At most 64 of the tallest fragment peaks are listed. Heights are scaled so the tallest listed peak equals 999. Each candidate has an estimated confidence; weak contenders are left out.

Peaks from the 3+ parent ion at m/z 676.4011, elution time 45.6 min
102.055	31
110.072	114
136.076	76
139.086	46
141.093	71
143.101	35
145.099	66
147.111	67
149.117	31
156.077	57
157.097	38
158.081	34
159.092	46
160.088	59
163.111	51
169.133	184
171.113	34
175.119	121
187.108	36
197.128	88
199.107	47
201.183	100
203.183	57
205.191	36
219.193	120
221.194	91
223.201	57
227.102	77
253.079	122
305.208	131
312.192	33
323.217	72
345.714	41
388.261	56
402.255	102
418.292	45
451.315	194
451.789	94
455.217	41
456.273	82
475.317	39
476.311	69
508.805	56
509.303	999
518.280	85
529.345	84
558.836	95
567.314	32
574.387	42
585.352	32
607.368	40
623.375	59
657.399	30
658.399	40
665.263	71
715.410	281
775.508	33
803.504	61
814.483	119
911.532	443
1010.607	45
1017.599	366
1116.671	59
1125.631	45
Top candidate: (itraq8)-RTGAIVDVPVGEAILGR
Match confidence: 0.99
PTMs: an iTRAQ 8-plex tag on the N-terminus; Molecular formula: C82[13C]7H155N26[15N]O26; Monoisotopic mass: 2026.1842 Da; Cleavages seen: 10 of 16
Identified fragments:
175.12 y1
529.35 y5
658.40 y6
715.41 y7
814.48 y8
911.53 y9
456.27 y9²⁺
1010.61 y10
1125.63 y11
345.71 b4²⁺
803.50 b5
402.26 b5²⁺
451.79 b6²⁺
1017.60 b7
509.30 b7²⁺
1116.67 b8
558.84 b8²⁺
607.37 b9²⁺
775.51 a5
157.10 VG internal
169.13 VP-CO internal
171.11 LG internal
197.13 VP internal
567.31 PVGEAI internal
102.06 E immonium

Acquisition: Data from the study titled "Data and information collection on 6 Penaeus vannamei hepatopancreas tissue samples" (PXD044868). This sample is of Penaeus vannamei origin. Experimental condition: material: hepatopancreas; treatment: white spot syndrome virus infection; time: 12 h post infection. Proteolysis: trypsin. Analysis was carried out on Q Exactive HF.